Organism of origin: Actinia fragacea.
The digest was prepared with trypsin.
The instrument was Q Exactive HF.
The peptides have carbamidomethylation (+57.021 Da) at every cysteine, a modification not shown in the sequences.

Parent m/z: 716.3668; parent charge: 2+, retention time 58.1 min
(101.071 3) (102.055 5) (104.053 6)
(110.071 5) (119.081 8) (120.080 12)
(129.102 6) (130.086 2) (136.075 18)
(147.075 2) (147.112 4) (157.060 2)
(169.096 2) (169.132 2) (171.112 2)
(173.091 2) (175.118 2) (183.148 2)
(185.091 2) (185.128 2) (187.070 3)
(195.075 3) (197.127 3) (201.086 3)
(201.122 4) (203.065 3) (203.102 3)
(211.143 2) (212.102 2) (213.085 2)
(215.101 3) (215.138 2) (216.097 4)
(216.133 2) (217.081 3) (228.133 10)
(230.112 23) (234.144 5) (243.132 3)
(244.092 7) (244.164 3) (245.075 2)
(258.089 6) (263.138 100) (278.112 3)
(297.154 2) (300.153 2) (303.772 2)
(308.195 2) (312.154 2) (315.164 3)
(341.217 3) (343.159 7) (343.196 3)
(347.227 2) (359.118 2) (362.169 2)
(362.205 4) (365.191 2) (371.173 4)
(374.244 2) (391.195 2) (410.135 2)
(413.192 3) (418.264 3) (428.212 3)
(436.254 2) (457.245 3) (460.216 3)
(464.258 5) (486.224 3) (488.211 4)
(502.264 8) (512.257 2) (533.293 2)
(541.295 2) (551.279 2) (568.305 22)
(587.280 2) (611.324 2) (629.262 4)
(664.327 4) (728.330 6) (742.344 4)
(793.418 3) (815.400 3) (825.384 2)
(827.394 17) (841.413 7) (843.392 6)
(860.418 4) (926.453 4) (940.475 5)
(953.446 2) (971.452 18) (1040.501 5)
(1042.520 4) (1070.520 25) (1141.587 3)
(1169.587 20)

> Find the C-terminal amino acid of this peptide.
Phenylalanine [F].

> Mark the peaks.
immonium Q (101.071), immonium E (102.055), immonium H (110.071), immonium F (120.080), int VP-CO (169.132), int VP (197.127), int IS (201.122), b(2)-H2O (212.102), b(2)-NH3 (213.085), int SE (217.081), int QV (228.133), b(2) (230.112), y(2) (263.138), b(3) (343.196), y(3) (362.205), int HQV (365.191), b(7)-H2O 2+ (413.192), int HQVV (464.258), int FHQV (512.257), a(7) (815.400), b(7)-H2O (825.384), b(7) (843.392), b(8)-H2O (953.446), b(8) (971.452), a(9) (1042.520), b(9) (1070.520), a(10) (1141.587), b(10) (1169.587)

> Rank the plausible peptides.
TQISEFHQVVPF (99%)